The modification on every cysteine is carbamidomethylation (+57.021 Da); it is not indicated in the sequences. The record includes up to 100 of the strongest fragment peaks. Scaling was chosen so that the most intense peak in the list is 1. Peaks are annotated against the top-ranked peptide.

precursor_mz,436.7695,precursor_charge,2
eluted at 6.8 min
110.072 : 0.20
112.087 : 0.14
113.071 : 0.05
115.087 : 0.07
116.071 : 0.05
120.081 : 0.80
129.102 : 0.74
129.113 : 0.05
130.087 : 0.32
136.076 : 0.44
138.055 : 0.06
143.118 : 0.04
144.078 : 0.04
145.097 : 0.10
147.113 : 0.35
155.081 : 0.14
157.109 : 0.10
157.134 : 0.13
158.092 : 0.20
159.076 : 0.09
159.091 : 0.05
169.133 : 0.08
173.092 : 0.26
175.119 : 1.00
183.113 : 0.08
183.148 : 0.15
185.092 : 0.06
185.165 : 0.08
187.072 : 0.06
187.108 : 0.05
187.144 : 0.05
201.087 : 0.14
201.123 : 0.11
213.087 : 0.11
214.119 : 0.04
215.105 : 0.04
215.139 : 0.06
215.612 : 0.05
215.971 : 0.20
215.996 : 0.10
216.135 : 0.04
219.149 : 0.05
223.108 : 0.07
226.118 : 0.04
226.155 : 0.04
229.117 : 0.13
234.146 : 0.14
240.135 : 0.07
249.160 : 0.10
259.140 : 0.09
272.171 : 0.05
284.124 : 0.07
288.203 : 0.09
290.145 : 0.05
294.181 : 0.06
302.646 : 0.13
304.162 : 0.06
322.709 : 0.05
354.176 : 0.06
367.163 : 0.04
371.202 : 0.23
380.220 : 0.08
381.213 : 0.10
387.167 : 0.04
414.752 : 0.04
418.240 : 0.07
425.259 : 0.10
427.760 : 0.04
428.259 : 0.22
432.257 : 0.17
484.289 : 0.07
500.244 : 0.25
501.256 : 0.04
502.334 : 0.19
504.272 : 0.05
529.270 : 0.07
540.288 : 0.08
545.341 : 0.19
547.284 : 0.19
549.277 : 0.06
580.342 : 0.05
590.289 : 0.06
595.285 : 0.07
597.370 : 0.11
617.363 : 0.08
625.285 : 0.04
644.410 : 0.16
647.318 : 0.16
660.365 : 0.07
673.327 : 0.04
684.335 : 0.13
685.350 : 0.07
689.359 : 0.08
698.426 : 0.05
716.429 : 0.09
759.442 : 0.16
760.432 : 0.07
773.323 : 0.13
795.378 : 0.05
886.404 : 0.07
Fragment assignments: y1 at 175.119, y4 at 502.334, y5 at 617.363, y6 at 716.429, b3 at 371.202, b4 at 484.289, b5 at 597.370, b6 at 698.426, y1-H2O at 157.109, y1-NH3 at 158.092, y2-NH3 at 259.140, b3-NH3 at 354.176, b5-NH3 at 580.342, a1 at 129.113, parent-H2O^2+ at 427.760, parent-NH3^2+ at 428.259, immonium R-NH3 at 112.087
Proposed peptide: RVDLLTR
Conf.: 99%
Molecular formula: C37H69N13O11 | Cleavages seen: 6 of 6 | Measured neutral mass: 871.524 Da | Order taken from the database: none

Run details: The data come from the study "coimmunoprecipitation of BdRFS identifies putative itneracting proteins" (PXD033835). organism=Brachypodium distachyon. Co-IP eluates run briefly on 12.5% SDS-PAGE, excised as single band, reduced, alkylated, in-gel trypsin digested; nanoLC on C18 PepMap 25 cm, 30 min gradient; Q Exactive HF-X top-15 DDA with HCD. The sample: material: leaf; health: healthy; extract: co-immunoprecipitation eluate, in-gel trypsin digest. Cleavage enzyme: trypsin. Fragment ions were generated by HCD.